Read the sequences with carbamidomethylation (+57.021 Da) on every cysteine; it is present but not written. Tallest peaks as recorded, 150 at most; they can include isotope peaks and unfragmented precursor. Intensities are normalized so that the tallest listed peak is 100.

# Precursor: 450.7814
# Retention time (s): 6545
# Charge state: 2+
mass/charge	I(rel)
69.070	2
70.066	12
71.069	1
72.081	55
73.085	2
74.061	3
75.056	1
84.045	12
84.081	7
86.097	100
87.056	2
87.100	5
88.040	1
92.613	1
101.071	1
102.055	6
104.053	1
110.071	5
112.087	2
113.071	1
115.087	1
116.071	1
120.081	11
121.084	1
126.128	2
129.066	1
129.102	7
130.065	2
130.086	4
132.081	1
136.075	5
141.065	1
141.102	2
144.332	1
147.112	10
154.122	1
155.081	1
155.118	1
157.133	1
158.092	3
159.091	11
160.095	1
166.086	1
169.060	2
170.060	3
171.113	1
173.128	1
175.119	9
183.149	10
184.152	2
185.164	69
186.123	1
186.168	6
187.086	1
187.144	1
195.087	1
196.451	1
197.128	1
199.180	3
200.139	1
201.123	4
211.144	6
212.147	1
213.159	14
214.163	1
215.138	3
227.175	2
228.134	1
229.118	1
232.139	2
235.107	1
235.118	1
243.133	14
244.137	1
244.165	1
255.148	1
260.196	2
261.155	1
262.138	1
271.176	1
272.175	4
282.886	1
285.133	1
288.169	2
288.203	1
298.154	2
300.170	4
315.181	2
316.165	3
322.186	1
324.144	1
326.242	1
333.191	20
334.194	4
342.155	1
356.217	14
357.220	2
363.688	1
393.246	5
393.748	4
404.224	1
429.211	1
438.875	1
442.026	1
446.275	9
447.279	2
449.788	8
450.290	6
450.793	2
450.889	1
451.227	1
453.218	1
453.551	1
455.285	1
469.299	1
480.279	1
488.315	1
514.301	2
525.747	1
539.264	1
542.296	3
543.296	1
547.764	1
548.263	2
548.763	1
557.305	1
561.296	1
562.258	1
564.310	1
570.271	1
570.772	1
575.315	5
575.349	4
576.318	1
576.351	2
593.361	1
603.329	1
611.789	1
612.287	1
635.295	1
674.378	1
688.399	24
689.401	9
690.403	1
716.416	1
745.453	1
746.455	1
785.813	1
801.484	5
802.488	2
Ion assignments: 72.081 = immonium V, 73.085 = immonium V isotope, 84.045 = immonium E-H2O, 84.081 = immonium K-NH3, 86.097 = immonium L/I, 87.100 = immonium L/I isotope, 102.055 = immonium E, 129.102 = y1-H2O, 130.086 = y1-NH3, 147.112 = y1, 159.091 = immonium W, 160.095 = immonium W isotope, 185.164 = a2, 186.168 = a2 isotope, 199.180 = int(IL-CO), 213.159 = b2, 214.163 = b2 isotope, 215.138 = int(LE-CO), 227.175 = int(IL), 243.133 = int(LE), 244.137 = int(LE) isotope, 272.175 = int(LW-CO), 300.170 = int(LW), 315.181 = y2-H2O, 316.165 = y2-NH3, 326.242 = b3, 333.191 = y2, 334.194 = y2 isotope, 356.217 = int(ILE), 357.220 = int(ILE) isotope, 429.211 = int(ELW), 446.275 = y3, 447.279 = y3 isotope, 455.285 = b4, 469.299 = int(ILEL), 542.296 = int(LELW), 543.296 = int(LELW) isotope, 557.305 = y4-H2O, 575.315 = y4, 576.318 = y4 isotope, 688.399 = y5, 689.401 = y5 isotope, 690.403 = y5 2nd isotope, 801.484 = y6, 802.488 = y6 isotope
Top candidate: VILELWK
ID confidence: 0.99
PTMs: none; Mass error: +0.2 ppm; Cleavages seen: 6 of 6; Observed mass: 899.548 Da; Residues the ladder does not order: none

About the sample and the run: Biological source: Sparus aurata. Conditions of this sample: material: skin mucus; treatment: hypoxia. Protease: trypsin. The peptides were measured on Q Exactive.